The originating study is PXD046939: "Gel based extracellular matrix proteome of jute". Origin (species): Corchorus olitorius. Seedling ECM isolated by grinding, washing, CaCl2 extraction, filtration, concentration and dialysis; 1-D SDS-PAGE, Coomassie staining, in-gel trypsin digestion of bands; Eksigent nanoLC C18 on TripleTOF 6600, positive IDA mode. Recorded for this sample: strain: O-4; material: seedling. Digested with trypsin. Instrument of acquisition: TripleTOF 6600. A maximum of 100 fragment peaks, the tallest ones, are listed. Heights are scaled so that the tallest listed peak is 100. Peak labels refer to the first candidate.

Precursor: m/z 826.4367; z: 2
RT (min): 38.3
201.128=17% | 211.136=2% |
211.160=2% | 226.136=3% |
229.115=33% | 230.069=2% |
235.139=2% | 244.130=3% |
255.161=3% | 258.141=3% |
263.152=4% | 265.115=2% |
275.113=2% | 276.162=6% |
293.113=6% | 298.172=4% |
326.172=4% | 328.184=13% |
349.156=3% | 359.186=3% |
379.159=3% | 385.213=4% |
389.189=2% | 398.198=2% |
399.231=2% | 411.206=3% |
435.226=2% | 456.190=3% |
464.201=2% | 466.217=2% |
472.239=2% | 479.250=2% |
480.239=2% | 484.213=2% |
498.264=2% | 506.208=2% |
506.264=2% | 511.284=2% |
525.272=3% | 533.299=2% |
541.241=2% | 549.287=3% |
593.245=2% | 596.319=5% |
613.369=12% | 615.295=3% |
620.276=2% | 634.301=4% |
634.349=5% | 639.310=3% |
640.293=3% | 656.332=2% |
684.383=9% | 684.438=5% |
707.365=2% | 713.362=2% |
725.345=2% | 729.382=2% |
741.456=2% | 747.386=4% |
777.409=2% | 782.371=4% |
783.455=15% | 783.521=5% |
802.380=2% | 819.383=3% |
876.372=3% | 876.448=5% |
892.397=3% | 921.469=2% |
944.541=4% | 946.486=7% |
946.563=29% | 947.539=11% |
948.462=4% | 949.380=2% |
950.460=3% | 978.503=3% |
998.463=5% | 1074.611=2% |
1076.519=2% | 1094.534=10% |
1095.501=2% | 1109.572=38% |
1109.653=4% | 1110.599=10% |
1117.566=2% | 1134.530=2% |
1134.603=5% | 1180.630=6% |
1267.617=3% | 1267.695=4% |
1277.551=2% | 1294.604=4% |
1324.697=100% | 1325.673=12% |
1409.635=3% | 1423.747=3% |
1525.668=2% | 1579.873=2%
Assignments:
y5+: 613.369
y6+ +A: 684.383
y7+ +V: 783.455
y8+ +Y: 946.563
y9+ +Y: 1109.572
y10+ +A: 1180.630
y11+ +S: 1267.695
y11++: 634.349
y12+ +G: 1324.697
y13+ +V: 1423.747
b2+ +DL: 229.115
b3+ +V: 328.184
b4+ +G: 385.213
b5+ +S: 472.239
y5-NH3+: 596.319
b6-H2O+: 525.272
b9-H2O+: 950.460
a2+: 201.128
int VGS: 244.130
int PEV: 326.172
int GSAY: 379.159
Sequence: DLVGSAYYVAPEVLR
Assignment confidence: tentative, 50%
Competing matches: DIVGSAYYVAPEVLR - tentative, 50%
Precursor neutral mass: 1650.859 Da